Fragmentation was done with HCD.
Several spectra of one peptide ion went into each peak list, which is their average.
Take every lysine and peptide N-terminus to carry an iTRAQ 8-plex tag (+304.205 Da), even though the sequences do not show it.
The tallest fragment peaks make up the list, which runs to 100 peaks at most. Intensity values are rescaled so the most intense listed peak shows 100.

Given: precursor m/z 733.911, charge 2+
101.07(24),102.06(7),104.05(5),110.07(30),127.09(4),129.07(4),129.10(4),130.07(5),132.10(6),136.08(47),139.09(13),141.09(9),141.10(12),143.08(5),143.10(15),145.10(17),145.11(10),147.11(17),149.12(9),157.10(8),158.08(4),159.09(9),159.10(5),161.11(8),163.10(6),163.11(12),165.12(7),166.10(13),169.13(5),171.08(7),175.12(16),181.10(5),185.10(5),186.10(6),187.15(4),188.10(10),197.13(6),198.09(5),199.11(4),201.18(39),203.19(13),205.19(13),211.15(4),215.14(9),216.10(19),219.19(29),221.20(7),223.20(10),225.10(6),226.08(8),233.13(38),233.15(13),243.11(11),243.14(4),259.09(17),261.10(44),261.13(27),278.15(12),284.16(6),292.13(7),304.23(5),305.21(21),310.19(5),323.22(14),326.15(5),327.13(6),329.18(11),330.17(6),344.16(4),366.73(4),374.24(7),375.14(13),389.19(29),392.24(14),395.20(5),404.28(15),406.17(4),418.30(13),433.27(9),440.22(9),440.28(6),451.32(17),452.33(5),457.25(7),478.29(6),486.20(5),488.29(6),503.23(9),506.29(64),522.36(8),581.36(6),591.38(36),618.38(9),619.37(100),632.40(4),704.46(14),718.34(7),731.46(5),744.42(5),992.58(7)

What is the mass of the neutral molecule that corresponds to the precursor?
By the relation M = (m/z − 1.00728) × 2, M is 1465.807 Da.

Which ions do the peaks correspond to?
619.37 b3, 506.29 b2, 136.08 Y immonium, 591.38 a3, 389.19 internal PYQ, 101.07 Q immonium, 305.21 cleaved tag, 392.24 b1, 233.15 y2, 329.18 y3-H2O, 503.23 internal PYQN, 215.14 y2-H2O, 992.58 b6, 718.34 y6-NH3, 457.25 y4-H2O, 488.29 b2-H2O, 330.17 y3-NH3, 478.29 a2, 132.10 y1, 326.15 internal QNT-H2O, 406.17 internal YQN, 344.16 internal QNT

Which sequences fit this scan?
SNILPYQNTL
Certainty: secure

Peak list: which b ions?
b1, b2, b3 and b6.

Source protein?
LPS-assembly protein LptD (lptD, P31554), residues 775 to 784.

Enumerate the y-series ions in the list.
y1 and y2.